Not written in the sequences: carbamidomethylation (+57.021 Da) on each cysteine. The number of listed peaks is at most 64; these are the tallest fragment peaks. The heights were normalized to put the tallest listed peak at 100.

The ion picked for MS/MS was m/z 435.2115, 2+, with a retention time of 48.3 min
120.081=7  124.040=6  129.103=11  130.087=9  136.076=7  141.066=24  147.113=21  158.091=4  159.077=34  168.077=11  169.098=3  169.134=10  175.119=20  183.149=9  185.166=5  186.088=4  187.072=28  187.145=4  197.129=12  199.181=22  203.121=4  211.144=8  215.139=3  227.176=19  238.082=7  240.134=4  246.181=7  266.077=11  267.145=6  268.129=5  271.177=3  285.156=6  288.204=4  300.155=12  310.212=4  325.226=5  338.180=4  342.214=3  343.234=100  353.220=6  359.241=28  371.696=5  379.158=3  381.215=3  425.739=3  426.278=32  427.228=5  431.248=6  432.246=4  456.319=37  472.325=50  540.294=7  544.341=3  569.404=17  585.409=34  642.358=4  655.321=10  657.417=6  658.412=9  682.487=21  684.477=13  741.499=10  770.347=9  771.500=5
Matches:
  VDDAFFR, 90%
Calculated monoisotopic mass: 868.4079 Da; Explained intensity: 7%; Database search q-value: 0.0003; Precursor neutral mass: 868.408 Da
Marked peaks:
120.081=7(imm. F)  124.040=6(none)  129.103=11(none)  130.087=9(none)  136.076=7(none)  141.066=24(none)  147.113=21(none)  158.091=4(y1-NH3)  159.077=34(none)  168.077=11(none)  169.098=3(none)  169.134=10(none)  175.119=20(y1)  183.149=9(none)  185.166=5(none)  186.088=4(none)  187.072=28(none)  187.145=4(none)  197.129=12(none)  199.181=22(none)  203.121=4(none)  211.144=8(none)  215.139=3(none)  227.176=19(none)  238.082=7(none)  240.134=4(none)  246.181=7(none)  266.077=11(none)  267.145=6(none)  268.129=5(none)  271.177=3(none)  285.156=6(none)  288.204=4(none)  300.155=12(none)  310.212=4(none)  325.226=5(none)  338.180=4(none)  342.214=3(none)  343.234=100(none)  353.220=6(none)  359.241=28(none)  371.696=5(none)  379.158=3(none)  381.215=3(none)  425.739=3(none)  426.278=32(none)  427.228=5(none)  431.248=6(none)  432.246=4(none)  456.319=37(none)  472.325=50(none)  540.294=7(y4)  544.341=3(none)  569.404=17(none)  585.409=34(none)  642.358=4(none)  655.321=10(y5)  657.417=6(none)  658.412=9(none)  682.487=21(none)  684.477=13(none)  741.499=10(none)  770.347=9(y6)  771.500=5(none)
Another precursor seems to contribute: GELIIPVK [z=2] - y1 147.11, b2 187.07, y2 246.18, b3 300.16, y3 343.23, y4 456.32, y5 569.40, y6 682.49

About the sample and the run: Taxon: Moorella thermoacetica ATCC 39073. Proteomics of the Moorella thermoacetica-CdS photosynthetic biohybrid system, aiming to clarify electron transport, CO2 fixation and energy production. Sample conditions: strain: ATCC 39073. Enzymatic digestion was performed using trypsin. The instrument in this experiment was Orbitrap Fusion Lumos; ions were fragmented by HCD.